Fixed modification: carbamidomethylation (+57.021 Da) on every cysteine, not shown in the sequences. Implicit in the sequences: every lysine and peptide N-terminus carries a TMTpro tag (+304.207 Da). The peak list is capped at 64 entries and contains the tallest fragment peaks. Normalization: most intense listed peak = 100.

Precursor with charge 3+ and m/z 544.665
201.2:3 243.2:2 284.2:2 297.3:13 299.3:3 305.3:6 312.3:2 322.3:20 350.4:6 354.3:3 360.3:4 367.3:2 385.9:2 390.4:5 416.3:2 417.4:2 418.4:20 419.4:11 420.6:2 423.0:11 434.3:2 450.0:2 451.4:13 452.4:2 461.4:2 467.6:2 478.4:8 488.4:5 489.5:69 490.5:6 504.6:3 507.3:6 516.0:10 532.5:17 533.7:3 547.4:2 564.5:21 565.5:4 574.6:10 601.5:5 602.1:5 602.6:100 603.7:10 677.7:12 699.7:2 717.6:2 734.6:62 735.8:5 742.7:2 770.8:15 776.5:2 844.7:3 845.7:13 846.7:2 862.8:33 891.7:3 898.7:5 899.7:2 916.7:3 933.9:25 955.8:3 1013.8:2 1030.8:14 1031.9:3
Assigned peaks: y(2)-NH3 at 305.3; y(2) at 322.3; a(1) at 390.4; b(1) at 418.4; y(7)-H2O²⁺ at 423.0; b(6)²⁺ at 450.0; y(3) at 451.4; y(3)+i at 452.4; b(7)²⁺ at 478.4; b(2) at 489.5; b(2)+i at 490.5; y(9)²⁺ at 516.0; y(4) at 564.5; y(4)+i at 565.5; a(3) at 574.6; b(3) at 602.6; b(3)+i at 603.7; y(5) at 677.7; y(6) at 734.6; y(6)+i at 735.8; b(5) at 770.8; y(7)-H2O at 844.7; y(7)-NH3 at 845.7; y(7)-NH3+i at 846.7; y(7) at 862.8; b(6) at 898.7; b(6)+i at 899.7; y(8)-NH3 at 916.7; y(8) at 933.9; b(7) at 955.8; y(9) at 1030.8; y(9)+i at 1031.9
Call: IALPAQGLIEFR [99%]
Modified residues: only the fixed ones; Formula: C70[13C]7H127N17[15N]2O19; Calculated monoisotopic mass: 1630.9731 Da; Intensity explained: 81%; Bond coverage: 10 of 11; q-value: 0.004; Measured neutral mass: 1630.973 Da; Cleavage: one end was not made by the enzyme

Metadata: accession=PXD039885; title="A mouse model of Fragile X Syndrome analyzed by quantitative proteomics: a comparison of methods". The sample under study is from Mus musculus. Conditions of this sample: material: cerebellum; tmt mix: wild type and Fmr1 knockout. Cleaved with trypsin. Instrument used: Orbitrap Eclipse. Fragmentation used: HCD. Low-resolution MS/MS; allow 0.5 m/z on fragment masses.